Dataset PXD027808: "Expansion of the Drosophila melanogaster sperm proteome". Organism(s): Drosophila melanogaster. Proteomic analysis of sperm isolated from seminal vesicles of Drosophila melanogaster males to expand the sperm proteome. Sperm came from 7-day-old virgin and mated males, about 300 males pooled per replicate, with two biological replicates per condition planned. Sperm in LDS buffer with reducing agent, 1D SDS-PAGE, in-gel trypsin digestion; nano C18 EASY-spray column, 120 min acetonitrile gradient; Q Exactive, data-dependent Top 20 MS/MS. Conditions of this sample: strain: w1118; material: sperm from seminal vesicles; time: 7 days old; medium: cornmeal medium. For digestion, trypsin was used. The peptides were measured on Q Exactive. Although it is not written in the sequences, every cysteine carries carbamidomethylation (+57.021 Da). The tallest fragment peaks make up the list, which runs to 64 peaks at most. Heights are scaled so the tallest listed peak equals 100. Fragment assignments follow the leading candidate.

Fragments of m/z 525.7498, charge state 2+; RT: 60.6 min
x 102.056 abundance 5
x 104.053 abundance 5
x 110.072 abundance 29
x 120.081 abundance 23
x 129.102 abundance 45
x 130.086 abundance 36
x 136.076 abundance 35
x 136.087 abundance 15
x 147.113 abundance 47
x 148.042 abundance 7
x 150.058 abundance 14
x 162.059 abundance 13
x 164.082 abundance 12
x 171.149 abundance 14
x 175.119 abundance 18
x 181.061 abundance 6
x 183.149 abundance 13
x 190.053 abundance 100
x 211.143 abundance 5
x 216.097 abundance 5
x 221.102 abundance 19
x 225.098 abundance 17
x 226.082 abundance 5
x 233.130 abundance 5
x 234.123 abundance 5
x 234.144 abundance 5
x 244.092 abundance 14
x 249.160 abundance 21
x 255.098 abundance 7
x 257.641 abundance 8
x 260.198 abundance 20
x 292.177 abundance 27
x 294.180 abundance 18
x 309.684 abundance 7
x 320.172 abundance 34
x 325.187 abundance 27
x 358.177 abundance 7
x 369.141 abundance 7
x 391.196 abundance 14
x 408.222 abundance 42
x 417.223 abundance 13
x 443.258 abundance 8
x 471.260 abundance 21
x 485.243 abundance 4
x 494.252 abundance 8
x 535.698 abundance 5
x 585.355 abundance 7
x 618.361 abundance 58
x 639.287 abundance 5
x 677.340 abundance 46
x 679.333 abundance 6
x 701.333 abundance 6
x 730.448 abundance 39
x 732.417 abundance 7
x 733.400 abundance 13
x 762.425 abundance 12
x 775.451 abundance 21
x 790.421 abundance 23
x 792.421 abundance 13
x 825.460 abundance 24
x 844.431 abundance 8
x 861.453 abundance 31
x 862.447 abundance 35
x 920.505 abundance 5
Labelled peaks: y1 (147.113); y2 (294.180); y3 (408.222); y5 (618.361); y5++ (309.684); y7 (861.453); b1 (190.053); y1-H2O (129.102); y1-NH3 (130.086); y3-NH3 (391.196); y7-NH3 (844.431); b2-CH4SO (255.098); b3-CH4SO (369.141); a1 (162.059); internal NPI (325.187); immonium E (102.056); immonium M (104.053); immonium F (120.081)
Interpretation: [+42.0106]-M[+15.9949]ENPINFK
Confidence: 0.99
Mods: acetylation on the N-terminus and oxidation on M1 | Chemical formula: C46H71N11O15S | Calculated mass: 1049.4852 Da | Precursor error: -0.1 ppm | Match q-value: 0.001 | From protein: FI06002p (Rcd7, Q9VW08) | Location: 1-8 | Organism: Drosophila melanogaster | Order taken from the database: E2-N3, P4-I5